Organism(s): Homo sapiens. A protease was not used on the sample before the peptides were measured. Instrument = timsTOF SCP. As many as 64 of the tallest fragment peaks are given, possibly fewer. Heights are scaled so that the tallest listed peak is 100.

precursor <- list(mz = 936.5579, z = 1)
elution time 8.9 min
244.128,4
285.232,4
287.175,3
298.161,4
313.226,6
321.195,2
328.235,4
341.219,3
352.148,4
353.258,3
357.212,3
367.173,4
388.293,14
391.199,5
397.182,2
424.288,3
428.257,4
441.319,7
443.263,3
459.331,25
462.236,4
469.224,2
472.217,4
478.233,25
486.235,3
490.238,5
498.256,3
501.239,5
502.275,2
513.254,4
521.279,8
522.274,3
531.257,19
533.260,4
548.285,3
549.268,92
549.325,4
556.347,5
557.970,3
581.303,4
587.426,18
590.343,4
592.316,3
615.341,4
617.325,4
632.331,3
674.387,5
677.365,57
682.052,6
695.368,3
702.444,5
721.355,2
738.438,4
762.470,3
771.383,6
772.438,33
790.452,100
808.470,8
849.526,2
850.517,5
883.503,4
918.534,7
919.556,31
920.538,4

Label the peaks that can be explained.
- internal-DK, 244.128
- internal-AKL, 313.226
- internal-KAK, 328.235
- y3, 388.293
- internal-FDK, 391.199
- y4-H2O, 441.319
- internal-DKAK, 443.263
- y4, 459.331
- internal-FDKA, 462.236
- b4, 478.233
- a5, 521.279
- a5 13C, 522.274
- b5-H2O, 531.257
- b5, 549.268
- y5, 587.426
- b6, 677.365
- y6, 702.444
- b7-H2O, 772.438
- b7, 790.452
- y7, 849.526
- precursor-H2O, 918.534

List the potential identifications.
SFDKAKLK (0.99)

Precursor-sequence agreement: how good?
Error in ppm: +7.1 (calculated m/z 936.5513).